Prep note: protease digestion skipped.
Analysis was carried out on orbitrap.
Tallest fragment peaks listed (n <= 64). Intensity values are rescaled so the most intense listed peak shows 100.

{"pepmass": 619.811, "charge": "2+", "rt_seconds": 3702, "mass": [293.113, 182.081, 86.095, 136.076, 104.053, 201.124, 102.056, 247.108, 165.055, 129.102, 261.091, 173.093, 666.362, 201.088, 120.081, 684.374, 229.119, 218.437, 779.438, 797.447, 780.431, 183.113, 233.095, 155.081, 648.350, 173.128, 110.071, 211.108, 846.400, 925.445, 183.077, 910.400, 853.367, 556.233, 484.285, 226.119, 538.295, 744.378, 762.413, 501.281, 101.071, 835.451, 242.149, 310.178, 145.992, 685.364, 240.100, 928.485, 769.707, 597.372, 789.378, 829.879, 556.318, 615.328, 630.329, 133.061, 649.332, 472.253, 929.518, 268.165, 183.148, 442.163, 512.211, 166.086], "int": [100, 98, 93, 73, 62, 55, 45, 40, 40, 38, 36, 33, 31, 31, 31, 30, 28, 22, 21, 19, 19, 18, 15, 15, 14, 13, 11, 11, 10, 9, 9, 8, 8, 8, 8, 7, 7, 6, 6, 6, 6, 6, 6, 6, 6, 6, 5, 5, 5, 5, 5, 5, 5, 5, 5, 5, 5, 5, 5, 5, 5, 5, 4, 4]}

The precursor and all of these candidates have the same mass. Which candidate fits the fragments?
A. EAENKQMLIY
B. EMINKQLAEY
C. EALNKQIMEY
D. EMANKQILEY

Answer: C
Ion matches (b and y): 2 for A, 4 for B, 8 for C and 3 for D.

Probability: 99%
Labelled peaks:
182.081 → y1
442.163 → y3
925.445 → y7
201.088 → b2
556.318 → b5
684.374 → b6
797.447 → b7
928.485 → b8
293.113 → y2-H2O
183.077 → b2-H2O
538.295 → b5-H2O
666.362 → b6-H2O
779.438 → b7-H2O
780.431 → b7-NH3
102.056 → a1
173.093 → a2
233.095 → int. ME-CO
242.149 → int. QI
261.091 → int. ME
484.285 → int. LNKQ
86.095 → immonium L/I
101.071 → immonium Q
104.053 → immonium M
136.076 → immonium Y